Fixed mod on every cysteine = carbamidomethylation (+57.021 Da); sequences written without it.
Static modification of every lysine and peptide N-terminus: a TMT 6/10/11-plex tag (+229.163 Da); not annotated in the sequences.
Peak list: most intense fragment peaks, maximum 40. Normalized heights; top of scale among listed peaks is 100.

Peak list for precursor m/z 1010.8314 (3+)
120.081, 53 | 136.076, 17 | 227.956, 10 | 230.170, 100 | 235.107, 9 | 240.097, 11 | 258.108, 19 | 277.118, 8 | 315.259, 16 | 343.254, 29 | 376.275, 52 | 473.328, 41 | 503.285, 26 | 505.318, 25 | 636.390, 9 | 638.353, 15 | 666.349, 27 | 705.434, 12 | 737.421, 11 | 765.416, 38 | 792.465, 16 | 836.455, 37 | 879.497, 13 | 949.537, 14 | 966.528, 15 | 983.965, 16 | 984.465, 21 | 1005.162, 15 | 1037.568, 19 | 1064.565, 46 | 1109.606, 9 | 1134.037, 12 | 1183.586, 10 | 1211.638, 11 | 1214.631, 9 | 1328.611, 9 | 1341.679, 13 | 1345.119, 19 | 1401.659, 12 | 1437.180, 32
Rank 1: LCYVALDFEQEMATAASSSSLEK and a sodium ion in place of a proton (+21.982 Da), position not fixed by the fragments (strong, 90%)
Neutral mass: 3029.472 Da
Assignments:
120.081, 53 imm F | 136.076, 17 imm Y | 227.956, 10 ? | 230.170, 100 tag ion | 235.107, 9 ? | 240.097, 11 internal EQ-H2O | 258.108, 19 internal EQ | 277.118, 8 internal FE | 315.259, 16 a1 | 343.254, 29 b1 | 376.275, 52 y1 | 473.328, 41 ? | 503.285, 26 b2 | 505.318, 25 y2 | 636.390, 9 ? | 638.353, 15 a3 | 666.349, 27 b3 | 705.434, 12 y4 | 737.421, 11 a4 | 765.416, 38 b4 | 792.465, 16 y5 | 836.455, 37 b5 | 879.497, 13 y6 | 949.537, 14 b6 | 966.528, 15 y7 | 983.965, 16 y16(2+) | 984.465, 21 y16(2+) iso1 | 1005.162, 15 parent-NH3(3+) | 1037.568, 19 y8 | 1064.565, 46 b7 | 1109.606, 9 ? | 1134.037, 12 ? | 1183.586, 10 ? | 1211.638, 11 b8 | 1214.631, 9 ? | 1328.611, 9 ? | 1341.679, 13 ? | 1345.119, 19 ? | 1401.659, 12 ? | 1437.180, 32 ?

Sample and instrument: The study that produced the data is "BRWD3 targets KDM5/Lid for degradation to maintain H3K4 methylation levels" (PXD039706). Sampled organism(s): Drosophila melanogaster. Recorded for this sample: material: embryos; time: 18-24 h after egg laying; extract: anti-HA immunoprecipitation; mixed conditions: BRWD3-HA IP and Oregon-R control IP, 3 replicates each. The digestion used trypsin. Measured on Orbitrap Fusion (HCD).